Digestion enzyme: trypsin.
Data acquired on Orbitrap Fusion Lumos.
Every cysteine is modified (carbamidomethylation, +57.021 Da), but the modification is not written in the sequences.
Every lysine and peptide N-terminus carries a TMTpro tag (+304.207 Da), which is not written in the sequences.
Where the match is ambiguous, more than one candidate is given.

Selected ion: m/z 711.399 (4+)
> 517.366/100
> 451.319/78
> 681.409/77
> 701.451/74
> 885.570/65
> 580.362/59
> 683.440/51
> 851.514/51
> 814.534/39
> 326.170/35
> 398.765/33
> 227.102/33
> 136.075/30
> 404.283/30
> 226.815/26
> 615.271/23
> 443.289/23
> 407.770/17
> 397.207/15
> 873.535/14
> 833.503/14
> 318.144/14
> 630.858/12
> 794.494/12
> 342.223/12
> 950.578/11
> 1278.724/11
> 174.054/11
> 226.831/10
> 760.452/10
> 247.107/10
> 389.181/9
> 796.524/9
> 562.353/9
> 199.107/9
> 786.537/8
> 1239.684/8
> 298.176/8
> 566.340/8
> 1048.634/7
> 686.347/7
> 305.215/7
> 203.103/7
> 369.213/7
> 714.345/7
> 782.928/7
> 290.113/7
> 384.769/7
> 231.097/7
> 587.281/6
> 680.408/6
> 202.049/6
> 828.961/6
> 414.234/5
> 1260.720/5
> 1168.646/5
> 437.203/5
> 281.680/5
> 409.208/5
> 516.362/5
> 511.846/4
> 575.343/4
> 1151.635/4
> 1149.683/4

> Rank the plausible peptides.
{"VIPSIAYTEPEVAW[Dioxidation]VGLTEK": "90%"}

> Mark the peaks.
[(136.075, "immonium Y"), (199.107, "int. EP-CO"), (203.103, "int. TE-CO"), (227.102, "int. EP"), (231.097, "int. TE"), (281.680, "y2-H2O²⁺"), (290.113, "int. AW[Dioxidation]"), (298.176, "int. IPS"), (305.215, "cleaved tag"), (318.144, "int. W[Dioxidation]V"), (326.170, "int. PEV"), (369.213, "int. PSIA"), (389.181, "int. VAW[Dioxidation]"), (397.207, "int. PEVA"), (404.283, "b1"), (451.319, "y1"), (517.366, "b2"), (562.353, "y2-H2O"), (580.362, "y2"), (615.271, "int. PEVAW[Dioxidation]"), (681.409, "y3"), (683.440, "b4-H2O"), (701.451, "b4"), (714.345, "int. PEVAW[Dioxidation]V"), (782.928, "y11²⁺"), (786.537, "a5"), (794.494, "y4"), (796.524, "b5-H2O"), (814.534, "b5"), (833.503, "y5-H2O"), (851.514, "y5"), (885.570, "b6"), (950.578, "y6"), (1048.634, "b7"), (1149.683, "b8"), (1168.646, "y7"), (1239.684, "y8"), (1260.720, "b9-H2O"), (1278.724, "b9")]

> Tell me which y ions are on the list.
y1, y2, y3, y4, y5, y6, y7, y8 and y11.

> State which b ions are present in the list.
b1, b2, b4, b5, b6, b7, b8 and b9.

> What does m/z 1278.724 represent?
m/z 1278.724 represents b9, namely the first 9 residues (VIPSIAYTE), charge 1+.